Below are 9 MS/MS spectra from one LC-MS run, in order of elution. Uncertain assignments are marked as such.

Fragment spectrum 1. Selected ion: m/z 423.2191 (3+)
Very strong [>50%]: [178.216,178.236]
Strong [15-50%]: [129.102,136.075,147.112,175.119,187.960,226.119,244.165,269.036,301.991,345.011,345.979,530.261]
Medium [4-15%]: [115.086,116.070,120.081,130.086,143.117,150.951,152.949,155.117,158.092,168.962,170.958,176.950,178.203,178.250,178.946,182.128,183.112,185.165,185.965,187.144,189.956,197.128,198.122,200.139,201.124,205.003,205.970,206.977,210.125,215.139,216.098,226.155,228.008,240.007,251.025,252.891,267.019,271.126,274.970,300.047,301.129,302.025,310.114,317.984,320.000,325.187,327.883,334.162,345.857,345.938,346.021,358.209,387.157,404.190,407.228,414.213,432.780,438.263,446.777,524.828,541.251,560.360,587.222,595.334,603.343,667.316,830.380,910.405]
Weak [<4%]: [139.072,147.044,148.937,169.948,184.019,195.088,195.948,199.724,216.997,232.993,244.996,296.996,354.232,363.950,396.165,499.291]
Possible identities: {"PQVIYHGDNPK": "confident"}
What each peak is: 129.102 is y1-H2O, 130.086 is y1-NH3, 136.075 is Y immonium, 147.112 is y1, 198.122 is a2, 226.119 is b2, 226.155 is y2-H2O, 244.165 is y2, 325.187 is b3, 334.162 is y6 2+, 358.209 is y3, 530.261 is y5, 667.316 is y6, 830.380 is y7

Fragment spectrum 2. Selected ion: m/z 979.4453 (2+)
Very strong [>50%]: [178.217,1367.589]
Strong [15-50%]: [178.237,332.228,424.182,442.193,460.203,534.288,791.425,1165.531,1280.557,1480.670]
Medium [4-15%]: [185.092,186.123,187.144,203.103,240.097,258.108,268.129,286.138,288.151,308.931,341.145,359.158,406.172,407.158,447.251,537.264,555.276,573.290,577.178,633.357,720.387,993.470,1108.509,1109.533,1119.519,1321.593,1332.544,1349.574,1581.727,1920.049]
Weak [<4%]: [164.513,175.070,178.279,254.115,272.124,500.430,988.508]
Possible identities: {"SSTTTISDGS[Formyl]SDASVSDGKK": "leaning", "SSTTTISDGSS[Formyl]DASVSDGKK": "doubtful"}
The site of the modification is ambiguous.
What each peak is for the leading candidate: 175.070 is b2, 185.092 is internal-TT-H2O, 186.123 is internal-GK, 203.103 is internal-TT, 258.108 is b3-H2O, 332.228 is y3, 359.158 is b4-H2O, 447.251 is y4, 460.203 is b5-H2O, 534.288 is y5, 573.290 is b6-H2O, 633.357 is y6, 720.387 is y7, 791.425 is y8, 1108.509 is y11, 1165.531 is y12, 1280.557 is y13, 1349.574 is y14-H2O, 1367.589 is y14, 1480.670 is y15, 1581.727 is y16

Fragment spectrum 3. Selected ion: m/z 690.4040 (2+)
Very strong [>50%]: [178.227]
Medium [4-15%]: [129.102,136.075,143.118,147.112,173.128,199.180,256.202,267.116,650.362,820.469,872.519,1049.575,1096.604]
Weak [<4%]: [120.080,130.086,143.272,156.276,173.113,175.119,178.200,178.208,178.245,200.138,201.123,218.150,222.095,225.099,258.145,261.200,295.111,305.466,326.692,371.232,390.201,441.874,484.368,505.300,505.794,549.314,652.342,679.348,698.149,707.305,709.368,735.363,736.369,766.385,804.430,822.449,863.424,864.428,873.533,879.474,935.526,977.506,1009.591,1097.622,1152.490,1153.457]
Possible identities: {"[Carbamidomethyl]-LISHGGSLLNLAK": "leaning"}
What each peak is: 129.102 is y1-H2O, 130.086 is y1-NH3, 143.118 is a1, 147.112 is y1, 200.138 is y2-H2O, 201.123 is y2-NH3, 218.150 is y2, 256.202 is a2, 258.145 is internal-GSL, 371.232 is b3, 505.300 is y10 2+, 709.368 is b7, 804.430 is b8-H2O, 822.449 is b8, 872.519 is y9, 935.526 is b9, 1009.591 is y10, 1049.575 is b10, 1096.604 is y11

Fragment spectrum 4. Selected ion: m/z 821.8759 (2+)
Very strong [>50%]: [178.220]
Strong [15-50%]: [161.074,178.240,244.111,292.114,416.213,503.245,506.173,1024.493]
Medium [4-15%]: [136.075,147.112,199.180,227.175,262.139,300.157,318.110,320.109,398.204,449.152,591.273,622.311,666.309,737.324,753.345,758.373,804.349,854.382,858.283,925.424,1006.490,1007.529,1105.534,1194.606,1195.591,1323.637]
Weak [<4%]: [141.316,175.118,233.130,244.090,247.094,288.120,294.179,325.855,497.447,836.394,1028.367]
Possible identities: {"[Carbamidomethyl]-MMEGIVATSYSPGDK": "leaning", "MM[Carbamidomethyl]EGIVATSYSPGDK": "doubtful", "M[Carbamidomethyl]MEGIVATSYSPGDK": "doubtful"}
The site of the modification is ambiguous.
What each peak is for the leading candidate: 136.075 is Y immonium, 147.112 is y1, 161.074 is a1, 262.139 is y2, 292.114 is a2, 300.157 is internal-EGI, 318.110 is internal-MEG, 320.109 is b2, 398.204 is y4-H2O, 416.213 is y4, 449.152 is b3, 503.245 is y5, 506.173 is b4, 666.309 is y6, 753.345 is y7, 854.382 is y8, 925.424 is y9, 1006.490 is y10-H2O, 1024.493 is y10, 1194.606 is y12, 1323.637 is y13

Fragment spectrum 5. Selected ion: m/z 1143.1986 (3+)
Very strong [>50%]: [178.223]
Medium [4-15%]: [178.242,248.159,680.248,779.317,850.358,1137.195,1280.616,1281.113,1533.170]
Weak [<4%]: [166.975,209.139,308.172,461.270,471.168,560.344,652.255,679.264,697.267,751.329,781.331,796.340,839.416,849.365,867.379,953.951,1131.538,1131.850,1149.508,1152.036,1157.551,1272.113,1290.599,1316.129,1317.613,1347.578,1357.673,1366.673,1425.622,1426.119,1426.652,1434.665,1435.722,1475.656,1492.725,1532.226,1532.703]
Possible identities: {"QC[Carbamidomethyl]AEAHVAPSIIEDGEIDREVN[Deamidated]C[Carbamidomethyl]GSEVNVTK": "tentative", "QC[Carbamidomethyl]AEAHVAPSIIEDGEIDREVNC[Carbamidomethyl]GSEVNVTK selected as M+1": "doubtful"}
The 1 Da shift has two readings: isotope or deamidation.
What each peak is for the leading candidate: 248.159 is y2, 308.172 is internal-AHV, 461.270 is y4, 471.168 is b4-H2O, 560.344 is y5, 679.264 is b6-H2O, 680.248 is b6-NH3, 697.267 is b6, 779.317 is b7-NH3, 796.340 is b7, 849.365 is b8-H2O, 850.358 is b8-NH3, 867.379 is b8, 953.951 is y17 2+, 1137.195 is prec-H2O 3+, 1152.036 is b21-NH3 2+, 1272.113 is y23-H2O 2+, 1281.113 is y23 2+, 1425.622 is b26-H2O 2+, 1426.119 is b26-NH3 2+, 1434.665 is y26 2+, 1475.656 is y13-NH3, 1492.725 is y13

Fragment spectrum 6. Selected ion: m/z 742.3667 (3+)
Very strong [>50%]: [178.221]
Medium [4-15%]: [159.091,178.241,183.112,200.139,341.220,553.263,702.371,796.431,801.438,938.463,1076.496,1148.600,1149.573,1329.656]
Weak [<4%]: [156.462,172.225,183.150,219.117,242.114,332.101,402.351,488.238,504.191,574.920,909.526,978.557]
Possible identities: {"KTETIEVC[Carbamidomethyl]DPLGNTLSTSMK selected as M+1": "fairly confident"}
What each peak is: 553.263 is y5, 702.371 is b6, 801.438 is b7, 938.463 is y9, 1076.496 is b9, 1148.600 is y11

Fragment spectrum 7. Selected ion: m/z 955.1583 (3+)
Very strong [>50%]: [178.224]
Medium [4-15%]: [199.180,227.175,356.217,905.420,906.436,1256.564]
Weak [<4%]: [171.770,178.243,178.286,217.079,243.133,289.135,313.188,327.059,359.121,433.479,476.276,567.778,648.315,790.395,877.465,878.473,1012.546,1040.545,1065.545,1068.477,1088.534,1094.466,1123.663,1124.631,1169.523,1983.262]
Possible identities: {"LLELPSKPTPTPAYVSTYDAAGDEVTK": "fairly confident"}
What each peak is: 199.180 is a2, 227.175 is b2, 313.188 is internal-PSK, 356.217 is b3, 476.276 is y4, 648.315 is y6, 790.395 is y8, 905.420 is y9, 1068.477 is y10, 1169.523 is y11, 1256.564 is y12

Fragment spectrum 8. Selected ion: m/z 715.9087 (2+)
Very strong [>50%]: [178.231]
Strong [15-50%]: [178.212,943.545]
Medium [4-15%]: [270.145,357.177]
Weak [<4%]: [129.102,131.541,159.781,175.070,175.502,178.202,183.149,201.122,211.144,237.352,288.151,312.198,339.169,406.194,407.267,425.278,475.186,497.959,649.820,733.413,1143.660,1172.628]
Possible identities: {"SSLSLPITIIDSGK": "fairly confident"}
What each peak is: 129.102 is y1-H2O, 175.070 is b2, 270.145 is b3-H2O, 288.151 is b3, 357.177 is b4-H2O, 406.194 is y4, 425.278 is internal-LPIT, 733.413 is y7, 943.545 is y9, 1143.660 is y11

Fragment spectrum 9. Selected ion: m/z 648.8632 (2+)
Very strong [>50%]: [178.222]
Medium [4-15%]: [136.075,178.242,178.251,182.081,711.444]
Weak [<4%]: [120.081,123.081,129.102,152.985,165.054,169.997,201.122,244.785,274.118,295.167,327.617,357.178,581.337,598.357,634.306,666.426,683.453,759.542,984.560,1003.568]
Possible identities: {"KLENLIFGSLY": "fairly confident"}
What each peak is: 120.081 is F immonium, 136.075 is Y immonium, 182.081 is y1, 295.167 is y2, 581.337 is b5-NH3, 598.357 is b5, 711.444 is b6, 984.560 is b9-H2O

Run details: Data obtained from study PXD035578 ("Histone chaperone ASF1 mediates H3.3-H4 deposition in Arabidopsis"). The biological material was derived from Arabidopsis thaliana. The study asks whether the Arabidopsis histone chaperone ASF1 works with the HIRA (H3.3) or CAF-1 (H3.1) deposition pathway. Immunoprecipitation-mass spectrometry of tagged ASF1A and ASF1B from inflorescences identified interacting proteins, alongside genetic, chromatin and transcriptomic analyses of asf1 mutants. Experimental condition: strain: Col-0; method: IP-MS, 140 min gradient, Orbitrap. Enzyme: trypsin. Tandem mass spectra were obtained by HCD.